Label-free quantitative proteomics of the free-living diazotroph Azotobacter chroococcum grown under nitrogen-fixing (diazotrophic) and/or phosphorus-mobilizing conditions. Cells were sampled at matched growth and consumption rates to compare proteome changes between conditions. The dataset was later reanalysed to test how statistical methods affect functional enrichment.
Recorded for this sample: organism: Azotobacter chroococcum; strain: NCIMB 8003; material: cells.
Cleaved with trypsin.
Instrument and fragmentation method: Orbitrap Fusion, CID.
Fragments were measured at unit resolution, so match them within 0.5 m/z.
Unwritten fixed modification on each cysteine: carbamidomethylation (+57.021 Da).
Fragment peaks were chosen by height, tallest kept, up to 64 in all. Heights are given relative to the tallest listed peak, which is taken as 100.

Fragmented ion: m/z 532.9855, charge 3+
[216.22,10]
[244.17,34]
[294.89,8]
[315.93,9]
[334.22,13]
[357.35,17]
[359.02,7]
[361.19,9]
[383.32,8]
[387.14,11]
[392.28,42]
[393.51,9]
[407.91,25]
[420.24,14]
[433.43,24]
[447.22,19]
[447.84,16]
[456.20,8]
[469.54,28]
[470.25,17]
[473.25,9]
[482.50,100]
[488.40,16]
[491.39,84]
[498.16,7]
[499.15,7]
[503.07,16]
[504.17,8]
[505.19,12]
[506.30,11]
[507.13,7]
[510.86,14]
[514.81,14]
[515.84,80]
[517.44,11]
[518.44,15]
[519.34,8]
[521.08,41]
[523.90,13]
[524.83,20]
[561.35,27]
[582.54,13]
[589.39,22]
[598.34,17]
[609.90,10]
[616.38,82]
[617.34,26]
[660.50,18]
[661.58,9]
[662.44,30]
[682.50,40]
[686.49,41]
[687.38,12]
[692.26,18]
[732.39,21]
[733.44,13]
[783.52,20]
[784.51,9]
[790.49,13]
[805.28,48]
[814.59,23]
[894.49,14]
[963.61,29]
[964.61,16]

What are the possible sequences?
SKSISIPTPPLDTLK - secure

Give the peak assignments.
361.19 -> y3, 589.39 -> y5, 686.49 -> y6, 783.52 -> y7, 392.28 -> y7(2+), 491.39 -> y9(2+), 216.22 -> b2, 616.38 -> b6, 357.35 -> b7(2+), 814.59 -> b8, 407.91 -> b8(2+), 456.20 -> b9(2+), 561.35 -> b11(2+), 383.32 -> y7-18(2+), 482.50 -> y9-18(2+), 609.90 -> b12-18(2+), 660.50 -> b13-18(2+), 617.34 -> b6+i, 687.38 -> y6+i, 784.51 -> y7+i

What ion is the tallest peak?
The ion y9-18(2+) gives the peak at m/z 482.50; it corresponds to the last 9 residues (PTPPLDTLK), charge 2+ after loss of water.